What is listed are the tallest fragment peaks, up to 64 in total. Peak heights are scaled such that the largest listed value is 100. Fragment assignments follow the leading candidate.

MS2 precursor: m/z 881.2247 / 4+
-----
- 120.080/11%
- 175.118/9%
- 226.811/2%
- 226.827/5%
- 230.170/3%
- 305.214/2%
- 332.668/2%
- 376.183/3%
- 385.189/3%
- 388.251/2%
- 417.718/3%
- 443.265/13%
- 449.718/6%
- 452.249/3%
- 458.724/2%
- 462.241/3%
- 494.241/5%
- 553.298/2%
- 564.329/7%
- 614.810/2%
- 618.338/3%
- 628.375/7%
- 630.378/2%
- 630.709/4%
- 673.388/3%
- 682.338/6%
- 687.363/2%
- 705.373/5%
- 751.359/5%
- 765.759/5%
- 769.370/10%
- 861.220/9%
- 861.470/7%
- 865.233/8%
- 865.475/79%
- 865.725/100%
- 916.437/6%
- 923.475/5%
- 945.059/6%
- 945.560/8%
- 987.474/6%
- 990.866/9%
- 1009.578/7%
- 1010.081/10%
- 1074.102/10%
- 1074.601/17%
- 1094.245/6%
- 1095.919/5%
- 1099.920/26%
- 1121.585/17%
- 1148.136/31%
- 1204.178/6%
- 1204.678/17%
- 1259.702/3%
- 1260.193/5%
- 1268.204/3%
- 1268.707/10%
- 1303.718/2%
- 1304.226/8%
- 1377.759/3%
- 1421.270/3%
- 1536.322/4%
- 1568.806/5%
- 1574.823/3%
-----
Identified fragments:
imm(F) 120.08
y1 175.12
intact tag 305.21
y8^2 443.27
b1 452.25
b2 553.30
y10^2 564.33
b3-64 618.34
y6 628.38
y14^3 630.38
y14^3 13C 630.71
y15^3 673.39
b3 682.34
b4-64 705.37
b4-18 751.36
b4 769.37
b5 916.44
b6-64 923.48
y14^2 945.06
y14^2 13C 945.56
b6 987.47
y15^2 1009.58
y15^2 13C 1010.08
y16^2 1074.10
y16^2 13C 1074.60
y18^2 1204.18
y18^2 13C 1204.68
y19-17^2 1259.70
y19-17^2 13C 1260.19
y19^2 1268.20
y20^2 1303.72
Potential peptides:
  [TMTpro]-M[Oxidation]TESFAQLFEESLK[TMTpro]EIETRPGSIVR 99%
Calculated monoisotopic mass: 3520.8733 Da
Error: -1.0 ppm
Matched intensity: 35%
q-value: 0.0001

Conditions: The digesting enzyme was trypsin. MS instrument: Orbitrap Fusion Lumos.